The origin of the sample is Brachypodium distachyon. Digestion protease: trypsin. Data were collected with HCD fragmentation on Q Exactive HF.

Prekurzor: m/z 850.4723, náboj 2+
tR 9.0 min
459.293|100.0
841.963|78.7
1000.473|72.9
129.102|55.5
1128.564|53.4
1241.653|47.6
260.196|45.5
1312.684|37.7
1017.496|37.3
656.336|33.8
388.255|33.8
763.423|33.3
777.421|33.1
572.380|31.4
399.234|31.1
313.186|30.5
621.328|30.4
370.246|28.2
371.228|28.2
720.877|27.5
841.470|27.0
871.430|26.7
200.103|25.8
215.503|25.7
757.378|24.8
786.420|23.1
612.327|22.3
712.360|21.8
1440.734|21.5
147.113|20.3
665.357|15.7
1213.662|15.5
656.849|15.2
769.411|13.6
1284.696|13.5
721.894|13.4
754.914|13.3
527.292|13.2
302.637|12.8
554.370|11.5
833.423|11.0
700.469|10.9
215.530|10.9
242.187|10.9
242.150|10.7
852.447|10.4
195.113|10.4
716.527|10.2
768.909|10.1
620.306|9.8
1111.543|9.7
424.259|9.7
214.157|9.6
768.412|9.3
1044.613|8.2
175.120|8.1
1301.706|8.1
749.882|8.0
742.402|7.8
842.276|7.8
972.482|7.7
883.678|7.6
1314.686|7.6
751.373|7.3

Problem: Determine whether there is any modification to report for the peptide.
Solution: No, none.

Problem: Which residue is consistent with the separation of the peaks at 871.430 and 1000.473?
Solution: The gap equals 129.043 and corresponds to glutamate (E), which has a residue mass of 129.043.

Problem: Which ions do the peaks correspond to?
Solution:
  129.102 y1-18
  147.113 y1
  200.103 int(AQ)
  214.157 int(QL-28)
  242.150 int(QL)
  242.187 y2-18
  260.196 y2
  313.186 int(IAQ)
  370.246 y3-18
  371.228 y3-17
  388.255 y3
  399.234 b3
  459.293 y4
  527.292 b4
  572.380 y5
  612.327 b10-18^2
  621.328 b10^2
  656.336 b5
  656.849 b11^2
  700.469 y6
  712.360 b12-17^2
  720.877 b12^2
  757.378 b6
  763.423 y13-18^2
  768.412 b13-18^2
  768.909 b13-17^2
  769.411 b13-17^2+i
  777.421 b13^2
  841.470 precursor-18^2
  841.963 precursor-17^2
  871.430 b7
  1000.473 b8
  1044.613 y9
  1111.543 b9-17
  1128.564 b9
  1213.662 a10
  1241.653 b10
  1284.696 y11-17
  1301.706 y11
  1312.684 b11
  1440.734 b12

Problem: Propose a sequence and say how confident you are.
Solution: RLEQETNEKIAQLK [0.99]

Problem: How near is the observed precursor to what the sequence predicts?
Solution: With a calculated m/z of 850.4705, the error comes to +2.1 ppm.

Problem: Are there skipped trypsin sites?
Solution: 2 found, after R1 and K9.

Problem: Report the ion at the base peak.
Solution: You are looking at y4 at m/z 459.293, which corresponds to the last 4 residues (AQLK), charge 1+.